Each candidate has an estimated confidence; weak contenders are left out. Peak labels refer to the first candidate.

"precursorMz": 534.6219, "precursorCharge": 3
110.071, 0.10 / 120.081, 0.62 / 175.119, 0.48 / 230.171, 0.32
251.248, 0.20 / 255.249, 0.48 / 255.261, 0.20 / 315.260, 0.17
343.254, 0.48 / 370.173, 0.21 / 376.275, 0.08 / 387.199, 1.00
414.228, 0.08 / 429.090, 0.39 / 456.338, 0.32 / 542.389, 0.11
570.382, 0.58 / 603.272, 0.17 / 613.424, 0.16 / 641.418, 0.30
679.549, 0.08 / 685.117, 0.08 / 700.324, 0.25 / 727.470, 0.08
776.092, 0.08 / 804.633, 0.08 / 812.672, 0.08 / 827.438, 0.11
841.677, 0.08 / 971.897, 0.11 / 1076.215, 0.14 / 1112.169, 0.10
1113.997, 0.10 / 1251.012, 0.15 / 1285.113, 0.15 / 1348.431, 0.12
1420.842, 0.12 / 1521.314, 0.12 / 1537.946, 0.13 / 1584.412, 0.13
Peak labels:
mz,ion
175.119,y1
387.199,y3
603.272,y5
700.324,y6
343.254,b1
456.338,b2
570.382,b3
641.418,b4
370.173,y3-NH3
315.260,a1
542.389,a3
613.424,a4
120.081,Imm-F
230.171,cleaved tag
Match: [TMT6plex]-LINANFPTDPDR
Certainty: secure
Chemical formula: C68[13C]4H113N18[15N]O22
Calculated monoisotopic mass: 1600.8412 Da
Intensity explained: 59%

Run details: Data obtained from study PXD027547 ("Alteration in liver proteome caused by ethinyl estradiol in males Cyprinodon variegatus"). Derived from Cyprinodon variegatus. Conditions of this sample: run type: fraction series; material: liver; sex: male; TMT mix: 5 ethinyl estradiol 100 ng/L pools and 5 solvent control (DMSO) pools; time: 7 days exposure. Cleavage enzyme: trypsin. The measurements were made on LTQ Orbitrap Elite.